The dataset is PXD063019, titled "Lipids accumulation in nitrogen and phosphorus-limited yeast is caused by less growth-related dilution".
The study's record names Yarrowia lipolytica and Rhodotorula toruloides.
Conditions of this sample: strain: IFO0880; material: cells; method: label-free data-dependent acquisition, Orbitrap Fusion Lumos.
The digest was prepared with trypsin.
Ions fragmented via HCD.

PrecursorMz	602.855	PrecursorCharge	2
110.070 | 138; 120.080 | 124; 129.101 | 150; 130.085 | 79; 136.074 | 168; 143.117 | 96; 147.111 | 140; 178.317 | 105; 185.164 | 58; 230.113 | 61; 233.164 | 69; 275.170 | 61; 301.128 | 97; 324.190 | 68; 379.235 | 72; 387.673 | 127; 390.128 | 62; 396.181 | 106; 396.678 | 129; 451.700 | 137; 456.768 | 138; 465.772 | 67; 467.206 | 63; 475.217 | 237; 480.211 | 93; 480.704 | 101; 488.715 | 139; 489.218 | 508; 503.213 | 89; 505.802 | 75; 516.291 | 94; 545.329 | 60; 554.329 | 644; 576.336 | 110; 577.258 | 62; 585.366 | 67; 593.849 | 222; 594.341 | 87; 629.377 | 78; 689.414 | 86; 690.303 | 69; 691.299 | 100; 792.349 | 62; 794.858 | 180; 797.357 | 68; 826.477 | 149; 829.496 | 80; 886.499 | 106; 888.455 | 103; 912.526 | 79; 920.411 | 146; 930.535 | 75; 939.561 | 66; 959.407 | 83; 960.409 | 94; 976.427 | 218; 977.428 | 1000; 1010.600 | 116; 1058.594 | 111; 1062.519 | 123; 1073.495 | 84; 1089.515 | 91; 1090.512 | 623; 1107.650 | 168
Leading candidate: PPALHISLTQK
ID confidence: 0.99
Modifications: none
Chemical formula: C55H93N15O15
Calculated mass: 1203.6976 Da
Explained intensity: 35%
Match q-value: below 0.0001
Cleavage: one end was not made by the enzyme
Order taken from the database: S7-L8
Matched peaks:
immonium H 110.070
y1-H2O 129.101
y1-NH3 130.085
y1 147.111
y2 275.170
b4 379.235
b9-H2O++ 456.768
b9++ 465.772
y9++ 505.802
b5 516.291
y10-H2O++ 545.329
y10++ 554.329
y5 576.336
precursor-H2O++ 593.849
precursor-NH3++ 594.341
b6 629.377
y6 689.414
y7 826.477
b8 829.496
b9-H2O 912.526
b9 930.535
y8 939.561
y9 1010.600
b10 1058.594
y10 1107.650